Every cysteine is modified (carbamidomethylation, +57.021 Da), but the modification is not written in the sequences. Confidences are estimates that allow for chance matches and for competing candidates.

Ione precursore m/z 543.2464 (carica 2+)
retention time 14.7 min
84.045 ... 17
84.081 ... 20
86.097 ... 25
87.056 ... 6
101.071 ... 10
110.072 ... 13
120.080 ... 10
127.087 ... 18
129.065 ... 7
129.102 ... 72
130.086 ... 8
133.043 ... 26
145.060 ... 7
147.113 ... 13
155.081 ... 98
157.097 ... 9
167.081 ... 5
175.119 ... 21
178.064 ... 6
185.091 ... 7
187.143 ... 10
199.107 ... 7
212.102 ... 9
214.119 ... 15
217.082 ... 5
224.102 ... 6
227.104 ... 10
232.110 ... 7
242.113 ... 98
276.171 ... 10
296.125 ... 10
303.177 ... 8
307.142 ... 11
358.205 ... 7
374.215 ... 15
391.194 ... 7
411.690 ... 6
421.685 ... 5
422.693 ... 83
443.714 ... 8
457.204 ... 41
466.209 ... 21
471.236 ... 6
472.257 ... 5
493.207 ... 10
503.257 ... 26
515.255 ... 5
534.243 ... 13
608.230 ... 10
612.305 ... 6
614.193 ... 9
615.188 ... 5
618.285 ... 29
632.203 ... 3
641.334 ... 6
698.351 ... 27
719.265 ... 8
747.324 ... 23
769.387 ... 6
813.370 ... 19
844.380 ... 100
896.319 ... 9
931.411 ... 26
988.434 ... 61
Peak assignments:
175.119  y1
303.177  y2
374.215  y3
503.257  y4
618.285  y5
747.324  y6
844.380  y7
422.693  y7^2
931.411  y8
466.209  y8^2
988.434  y9
155.081  b2
242.113  b3
457.204  y8-18^2
224.102  b3-18
127.087  a2
214.119  a3
534.243  p-18^2
145.060  internal-GS
157.097  internal-SP-28
167.081  internal-SP-18
185.091  internal-SP
199.107  internal-PE-28
227.104  internal-PE
84.045  E-18 immonium
101.071  Q immonium
Peptide: PGSPEDEAQR
ID confidence: 99%
Runners-up: none in contention
Molecular formula: C43H68N14O19
Monoisotopic mass: 1084.4785 Da
Explained intensity: 64%
Bond coverage: 9 of 9
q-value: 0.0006
Neutral mass: 1084.478 Da
Order taken from the database: none

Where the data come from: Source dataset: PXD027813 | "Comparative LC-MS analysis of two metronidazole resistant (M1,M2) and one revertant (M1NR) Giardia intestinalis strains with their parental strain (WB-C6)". The biological material was derived from Giardia lamblia ATCC 50803. Recorded for this sample: material: trophozoite cells; medium: TYI-S-33; strain: WB-C6; genotype: parental, metronidazole sensitive. Digested with trypsin. Setup: Q Exactive Plus, HCD.